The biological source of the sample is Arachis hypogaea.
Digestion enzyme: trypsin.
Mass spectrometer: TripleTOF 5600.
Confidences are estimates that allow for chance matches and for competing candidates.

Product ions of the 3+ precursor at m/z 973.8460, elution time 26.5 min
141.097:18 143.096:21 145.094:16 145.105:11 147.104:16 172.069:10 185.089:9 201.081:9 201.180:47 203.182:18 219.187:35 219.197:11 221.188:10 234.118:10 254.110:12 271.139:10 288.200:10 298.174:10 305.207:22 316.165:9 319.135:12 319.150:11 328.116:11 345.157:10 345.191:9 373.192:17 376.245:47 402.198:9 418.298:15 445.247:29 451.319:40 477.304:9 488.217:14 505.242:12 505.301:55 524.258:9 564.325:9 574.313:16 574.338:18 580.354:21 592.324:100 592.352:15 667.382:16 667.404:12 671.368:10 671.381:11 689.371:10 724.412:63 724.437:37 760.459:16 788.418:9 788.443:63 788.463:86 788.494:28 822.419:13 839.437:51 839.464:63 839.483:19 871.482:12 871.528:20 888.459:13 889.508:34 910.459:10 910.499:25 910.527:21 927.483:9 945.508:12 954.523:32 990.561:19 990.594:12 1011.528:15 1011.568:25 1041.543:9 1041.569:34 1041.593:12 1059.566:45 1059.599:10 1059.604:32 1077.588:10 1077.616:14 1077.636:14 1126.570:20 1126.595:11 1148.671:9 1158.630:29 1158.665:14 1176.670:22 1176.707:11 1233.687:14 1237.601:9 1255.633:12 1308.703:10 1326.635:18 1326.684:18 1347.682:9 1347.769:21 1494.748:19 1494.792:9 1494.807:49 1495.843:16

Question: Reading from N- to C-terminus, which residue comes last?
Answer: Lysine, symbol K.

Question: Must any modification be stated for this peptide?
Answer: Yep: an iTRAQ 8-plex tag on the N-terminus, deamidation on N19 and an iTRAQ 8-plex tag on K23.

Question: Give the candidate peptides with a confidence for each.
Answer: [iTRAQ8plex]-AESPVTTSVGNFVAEDTAN[Deamidated]GSEK[iTRAQ8plex]
Estimated confidence: 0.99

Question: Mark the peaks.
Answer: 451.32 -> y1, 580.35 -> y2, 667.38 -> y3, 724.41 -> y4, 839.44 -> y5, 1011.53 -> y7, 1126.57 -> y8, 1326.64 -> y10, 376.25 -> b1, 505.30 -> b2, 592.32 -> b3, 689.37 -> b4, 788.44 -> b5, 889.51 -> b6, 1077.59 -> b8, 1233.69 -> b10, 1347.68 -> b11, 1494.79 -> b12, 822.42 -> y5-NH3, 1237.60 -> y9-H2O, 574.31 -> b3-H2O, 671.37 -> b4-H2O, 871.48 -> b6-H2O, 1059.57 -> b8-H2O, 1158.63 -> b9-H2O, 477.30 -> a2, 564.33 -> a3, 271.14 -> VGN internal, 298.17 -> PVT internal

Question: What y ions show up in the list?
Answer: y1, y2, y3, y4, y5, y7, y8 and y10.

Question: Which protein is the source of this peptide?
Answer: Sec16 Sec23-binding domain-containing protein (Ahy_A03g016018, A0A445E1Z9), residues 525 to 547 (shared; other genes: 1).

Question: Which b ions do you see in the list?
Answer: b1, b2, b3, b4, b5, b6, b8, b10, b11 and b12.